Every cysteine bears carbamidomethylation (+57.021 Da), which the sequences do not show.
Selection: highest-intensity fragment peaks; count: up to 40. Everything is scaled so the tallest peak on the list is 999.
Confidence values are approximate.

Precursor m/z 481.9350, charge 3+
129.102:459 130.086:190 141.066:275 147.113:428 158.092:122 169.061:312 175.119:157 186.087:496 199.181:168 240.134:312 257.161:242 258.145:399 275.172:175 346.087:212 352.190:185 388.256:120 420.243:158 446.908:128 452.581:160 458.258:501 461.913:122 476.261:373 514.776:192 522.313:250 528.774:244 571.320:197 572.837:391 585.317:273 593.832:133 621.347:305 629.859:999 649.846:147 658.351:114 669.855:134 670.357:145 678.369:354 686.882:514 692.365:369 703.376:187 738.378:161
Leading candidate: ANNTKREELLQK
Assignment confidence: confident
Modified residues: none
Chemical formula: C60H106N20O21
Source protein: Dolichyl-diphosphooligosaccharide--protein glycosyltransferase subunit 1 (MGAL_10B066712, A0A8B6DCU4)
Residues: 284-295
Taxon: Mytilus galloprovincialis
Order not fixed by the main ion series: K5-L9
Assignments:
- 147.113: y1
- 275.172: y2
- 388.256: y3
- 522.313: y8^2
- 572.837: y9^2
- 629.859: y10^2
- 420.243: y10^3
- 686.882: y11^2
- 458.258: y11^3
- 186.087: b2
- 528.774: b9^2
- 585.317: b10^2
- 129.102: y1-18
- 130.086: y1-17
- 257.161: y2-18
- 258.145: y2-17
- 621.347: y10-17^2
- 678.369: y11-17^2
- 169.061: b2-17
- 158.092: a2
- 476.261: precursor-17^3

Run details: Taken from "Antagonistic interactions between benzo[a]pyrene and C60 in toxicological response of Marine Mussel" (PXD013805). Sample: Mytilus galloprovincialis. Conditions of this sample: material: digestive gland. Protein cleavage by trypsin. Note that the instrument was LTQ Orbitrap Velos.